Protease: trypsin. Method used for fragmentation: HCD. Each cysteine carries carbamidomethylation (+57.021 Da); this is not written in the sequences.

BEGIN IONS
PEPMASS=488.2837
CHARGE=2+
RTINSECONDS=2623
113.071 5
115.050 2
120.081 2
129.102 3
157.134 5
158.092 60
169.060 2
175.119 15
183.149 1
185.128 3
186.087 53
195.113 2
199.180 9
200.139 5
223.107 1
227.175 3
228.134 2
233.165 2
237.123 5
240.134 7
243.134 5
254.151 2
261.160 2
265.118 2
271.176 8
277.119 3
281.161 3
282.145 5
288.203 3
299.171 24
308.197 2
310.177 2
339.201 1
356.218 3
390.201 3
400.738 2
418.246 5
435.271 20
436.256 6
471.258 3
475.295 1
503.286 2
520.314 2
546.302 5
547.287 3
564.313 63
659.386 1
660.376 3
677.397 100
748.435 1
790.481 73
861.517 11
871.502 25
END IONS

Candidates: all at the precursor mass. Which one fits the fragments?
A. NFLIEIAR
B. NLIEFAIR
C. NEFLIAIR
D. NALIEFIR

NALIEFIR, option D. Match counts for b and y ions: 2 for A, 5 for B, 3 for C and 10 for D.

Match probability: 0.99
Fragment matches: 120.08 immonium F, 157.13 internal-AL-28, 158.09 a2, 169.06 b2-17, 175.12 y1, 185.13 internal-AL, 186.09 b2, 199.18 internal-LI-28, 227.18 internal-LI, 233.17 internal-FI-28, 243.13 internal-IE, 261.16 internal-FI, 271.18 a3, 277.12 internal-EF, 281.16 b3-18, 282.15 b3-17, 288.20 y2, 299.17 b3, 339.20 y5^2+, 356.22 internal-LIE, 390.20 internal-IEF, 418.25 y3-17, 435.27 y3, 503.29 internal-LIEF, 546.30 y4-18, 547.29 y4-17, 564.31 y4, 659.39 y5-18, 660.38 y5-17, 677.40 y5, 790.48 y6, 861.52 y7